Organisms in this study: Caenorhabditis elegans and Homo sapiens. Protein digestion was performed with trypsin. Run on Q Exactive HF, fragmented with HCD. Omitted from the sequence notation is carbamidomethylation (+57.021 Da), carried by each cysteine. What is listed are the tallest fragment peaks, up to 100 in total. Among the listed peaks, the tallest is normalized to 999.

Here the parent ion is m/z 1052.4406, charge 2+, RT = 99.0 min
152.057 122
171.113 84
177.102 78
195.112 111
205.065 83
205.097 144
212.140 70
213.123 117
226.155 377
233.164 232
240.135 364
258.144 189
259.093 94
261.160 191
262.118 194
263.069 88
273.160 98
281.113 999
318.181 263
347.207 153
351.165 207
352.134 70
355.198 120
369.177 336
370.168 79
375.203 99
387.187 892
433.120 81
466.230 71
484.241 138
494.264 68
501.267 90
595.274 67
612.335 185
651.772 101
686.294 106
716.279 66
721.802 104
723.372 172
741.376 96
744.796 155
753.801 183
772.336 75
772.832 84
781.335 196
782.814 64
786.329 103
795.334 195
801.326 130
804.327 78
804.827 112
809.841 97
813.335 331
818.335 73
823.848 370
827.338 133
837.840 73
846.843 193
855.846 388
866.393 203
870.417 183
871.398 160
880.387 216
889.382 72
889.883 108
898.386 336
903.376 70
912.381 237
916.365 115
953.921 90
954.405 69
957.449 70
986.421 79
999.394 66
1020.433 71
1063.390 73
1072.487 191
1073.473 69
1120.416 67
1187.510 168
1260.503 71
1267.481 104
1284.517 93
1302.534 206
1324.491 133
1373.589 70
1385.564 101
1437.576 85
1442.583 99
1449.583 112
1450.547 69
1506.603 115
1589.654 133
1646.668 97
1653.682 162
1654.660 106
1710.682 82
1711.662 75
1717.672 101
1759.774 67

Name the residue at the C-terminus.
Aspartate [D].

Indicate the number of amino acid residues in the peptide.
18 residues.

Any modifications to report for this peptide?
Yes. To report: oxidation on M12.

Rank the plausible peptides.
KEEPKEESDDDM(+15.99)GFGLFD (high)

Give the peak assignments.
171.113 int. GL; 177.102 int. GF-CO; 205.065 int. M(+15.99)G; 205.097 int. GF; 226.155 int. PK; 233.164 int. LF-CO; 240.135 b2-H2O; 258.144 b2; 259.093 int. EE; 261.160 int. LF; 262.118 int. GFG; 263.069 int. DM(+15.99); 281.113 y2; 318.181 int. FGL; 352.134 int. M(+15.99)GF; 355.198 int. EPK; 369.177 b3-H2O; 370.168 b3-NH3; 375.203 int. GFGL; 387.187 b3; 433.120 int. SDDD; 466.230 b4-H2O; 484.241 b4; 612.335 b5; 651.772 b11(2+); 716.279 b12-H2O(2+); 723.372 b6-H2O; 741.376 b6; 744.796 b13-H2O(2+); 753.801 b13(2+); 818.335 b14-H2O(2+); 827.338 b14(2+); 846.843 b15-H2O(2+); 855.846 b15(2+); 870.417 b7; 903.376 b16-H2O(2+); 912.381 b16(2+); 957.449 b8; 1020.433 precursor-CH4SO(2+); 1072.487 b9; 1187.510 b10; 1284.517 b11-H2O; 1302.534 b11; 1385.564 b12-CH4SO; 1449.583 b12; 1506.603 b13; 1589.654 b14-CH4SO; 1653.682 b14; 1710.682 b15; 1717.672 y15; 1759.774 b16-CH4SO

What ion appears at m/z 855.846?
The peak at m/z 855.846 comes from b15(2+), that is, the first 15 residues (KEEPKEESDDDMGFG), charge 2+.

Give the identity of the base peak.
The peak at m/z 281.113 is the ion y2, which here means the last 2 residues (FD), charge 1+.